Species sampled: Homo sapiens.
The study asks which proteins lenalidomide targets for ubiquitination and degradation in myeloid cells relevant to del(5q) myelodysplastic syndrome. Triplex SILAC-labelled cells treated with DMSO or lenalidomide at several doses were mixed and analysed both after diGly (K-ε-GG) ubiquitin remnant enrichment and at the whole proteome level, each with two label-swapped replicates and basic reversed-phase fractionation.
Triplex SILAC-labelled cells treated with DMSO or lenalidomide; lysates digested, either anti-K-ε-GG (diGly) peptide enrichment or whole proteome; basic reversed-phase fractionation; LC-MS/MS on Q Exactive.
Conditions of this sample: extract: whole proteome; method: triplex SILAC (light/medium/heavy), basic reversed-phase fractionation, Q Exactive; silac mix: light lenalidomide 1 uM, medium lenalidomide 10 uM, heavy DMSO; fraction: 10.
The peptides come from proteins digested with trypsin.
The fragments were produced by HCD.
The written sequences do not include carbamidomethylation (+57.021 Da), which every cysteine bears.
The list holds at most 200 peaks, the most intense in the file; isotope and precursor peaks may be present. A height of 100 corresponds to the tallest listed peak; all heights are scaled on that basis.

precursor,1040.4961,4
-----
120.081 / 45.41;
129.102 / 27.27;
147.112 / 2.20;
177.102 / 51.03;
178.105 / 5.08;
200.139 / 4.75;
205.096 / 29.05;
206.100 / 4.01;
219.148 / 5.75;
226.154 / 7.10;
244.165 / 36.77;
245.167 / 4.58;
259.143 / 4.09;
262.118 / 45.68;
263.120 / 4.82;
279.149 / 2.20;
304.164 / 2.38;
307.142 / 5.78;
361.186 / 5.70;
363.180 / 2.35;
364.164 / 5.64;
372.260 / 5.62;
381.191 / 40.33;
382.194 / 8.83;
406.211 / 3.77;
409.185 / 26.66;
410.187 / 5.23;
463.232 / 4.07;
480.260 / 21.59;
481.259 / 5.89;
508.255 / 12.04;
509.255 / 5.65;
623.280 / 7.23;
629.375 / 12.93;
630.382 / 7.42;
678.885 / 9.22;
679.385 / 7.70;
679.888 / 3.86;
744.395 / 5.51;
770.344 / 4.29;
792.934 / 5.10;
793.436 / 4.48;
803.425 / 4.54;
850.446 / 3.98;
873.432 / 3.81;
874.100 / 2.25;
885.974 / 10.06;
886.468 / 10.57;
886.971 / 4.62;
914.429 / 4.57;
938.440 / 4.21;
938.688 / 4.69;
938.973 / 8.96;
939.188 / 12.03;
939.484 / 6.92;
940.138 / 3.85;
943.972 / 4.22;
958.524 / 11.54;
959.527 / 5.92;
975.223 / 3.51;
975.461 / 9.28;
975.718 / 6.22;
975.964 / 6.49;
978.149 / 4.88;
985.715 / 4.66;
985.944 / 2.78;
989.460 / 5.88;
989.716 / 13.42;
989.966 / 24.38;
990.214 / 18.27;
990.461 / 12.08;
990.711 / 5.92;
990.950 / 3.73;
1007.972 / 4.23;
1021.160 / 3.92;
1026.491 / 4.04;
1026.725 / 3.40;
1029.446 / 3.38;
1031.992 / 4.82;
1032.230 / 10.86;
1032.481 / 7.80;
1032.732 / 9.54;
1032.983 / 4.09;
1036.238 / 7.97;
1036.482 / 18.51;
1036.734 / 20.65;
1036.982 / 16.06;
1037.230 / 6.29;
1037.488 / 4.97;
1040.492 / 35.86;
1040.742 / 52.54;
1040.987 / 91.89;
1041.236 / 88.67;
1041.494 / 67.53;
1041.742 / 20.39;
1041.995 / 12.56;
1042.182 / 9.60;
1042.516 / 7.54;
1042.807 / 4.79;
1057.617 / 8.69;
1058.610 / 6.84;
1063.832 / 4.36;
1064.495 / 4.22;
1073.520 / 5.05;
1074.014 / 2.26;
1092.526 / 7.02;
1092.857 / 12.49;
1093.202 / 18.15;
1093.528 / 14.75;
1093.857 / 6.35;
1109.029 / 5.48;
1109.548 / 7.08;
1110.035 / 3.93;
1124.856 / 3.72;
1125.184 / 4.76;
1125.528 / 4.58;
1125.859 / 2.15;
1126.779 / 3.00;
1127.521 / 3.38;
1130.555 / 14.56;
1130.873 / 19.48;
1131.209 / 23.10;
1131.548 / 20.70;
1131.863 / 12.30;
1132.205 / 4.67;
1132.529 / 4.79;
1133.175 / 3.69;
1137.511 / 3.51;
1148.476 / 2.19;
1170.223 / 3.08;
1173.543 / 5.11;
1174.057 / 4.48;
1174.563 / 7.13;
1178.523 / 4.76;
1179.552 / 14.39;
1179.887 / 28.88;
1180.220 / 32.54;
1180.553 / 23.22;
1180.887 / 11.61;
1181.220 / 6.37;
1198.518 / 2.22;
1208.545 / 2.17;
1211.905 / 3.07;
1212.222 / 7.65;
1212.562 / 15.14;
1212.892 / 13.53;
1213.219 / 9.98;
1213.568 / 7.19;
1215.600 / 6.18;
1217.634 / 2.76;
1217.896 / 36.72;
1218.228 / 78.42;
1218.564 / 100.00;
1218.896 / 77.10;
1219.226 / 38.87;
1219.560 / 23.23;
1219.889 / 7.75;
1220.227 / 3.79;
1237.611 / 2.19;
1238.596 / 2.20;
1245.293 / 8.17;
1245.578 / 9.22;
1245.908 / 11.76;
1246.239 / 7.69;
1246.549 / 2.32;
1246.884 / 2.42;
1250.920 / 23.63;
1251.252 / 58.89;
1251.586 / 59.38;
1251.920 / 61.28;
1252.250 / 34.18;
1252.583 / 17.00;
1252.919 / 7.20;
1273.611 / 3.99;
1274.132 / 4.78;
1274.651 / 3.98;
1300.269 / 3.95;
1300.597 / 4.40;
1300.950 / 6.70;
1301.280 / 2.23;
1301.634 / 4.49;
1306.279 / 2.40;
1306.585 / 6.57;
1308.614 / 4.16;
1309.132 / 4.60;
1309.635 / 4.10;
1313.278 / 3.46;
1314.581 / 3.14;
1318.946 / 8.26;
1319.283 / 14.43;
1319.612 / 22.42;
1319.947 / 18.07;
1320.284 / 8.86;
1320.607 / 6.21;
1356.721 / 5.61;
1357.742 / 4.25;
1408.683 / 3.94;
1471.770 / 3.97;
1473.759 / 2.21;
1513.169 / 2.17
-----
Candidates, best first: {"GFGFVDFNSEEDAKAAKEAMEDGEIDGNKVTLDWAKPK": "very strong, 99%"}
Calculated mass: 4157.9528 Da
Intensity explained: 62%
Cleavages seen: 23 of 37
Source protein: Nucleolin (NCL, P19338)
Observed mass: 4157.955 Da
Order not shown by the fragments: G1-F2, S9-A16, M20-E21, G23-E24, G27-K29, T31-L32, W34-A35
Peak assignments:
120.081	immonium F
129.102	y1-H2O
147.112	y1
177.102	a2
178.105	a2 M+1
200.139	int(AK)
205.096	b2
206.100	b2 M+1
226.154	y2-H2O
244.165	y2
245.167	y2 M+1
262.118	b3
263.120	b3 M+1
304.164	int(GFV)
372.260	y3
381.191	a4
382.194	a4 M+1
409.185	b4
410.187	b4 M+1
480.260	a5
481.259	a5 M+1
508.255	b5
509.255	b5 M+1
623.280	b6
629.375	y5
630.382	y5 M+1
678.885	y12^2
679.385	y12^2 M+1
679.888	y12^2 M+2
744.395	y6
770.344	b7
792.934	y14^2
793.436	y14^2 M+1
885.974	y16^2
886.468	y16^2 M+1
886.971	y16^2 M+2
958.524	y8
959.527	y8 M+1
1036.238	parent-NH3^4
1036.482	parent-NH3^4 M+1
1036.734	parent-NH3^4 M+2
1036.982	parent-NH3^4 M+3
1040.492	parent^4
1040.742	parent^4 M+1
1040.987	parent^4 M+2
1041.236	parent^4 M+3
1057.617	y9
1073.520	y19^2
1074.014	y19^2 M+1
1092.526	y30^3
1092.857	y30^3 M+1
1109.029	y20^2
1130.555	y31^3
1137.511	b21^2
1173.543	y21^2
1179.552	y32^3
1179.887	y32^3 M+1
1180.220	y32^3 M+2
1180.553	y32^3 M+3
1217.896	y33^3
1218.228	y33^3 M+1
1218.564	y33^3 M+2
1218.896	y33^3 M+3
1237.611	y22^2
1250.920	y34^3
1251.252	y34^3 M+1
1251.586	y34^3 M+2
1251.920	y34^3 M+3
1318.946	y36^3
1319.283	y36^3 M+1
1319.612	y36^3 M+2
1319.947	y36^3 M+3
1471.770	y13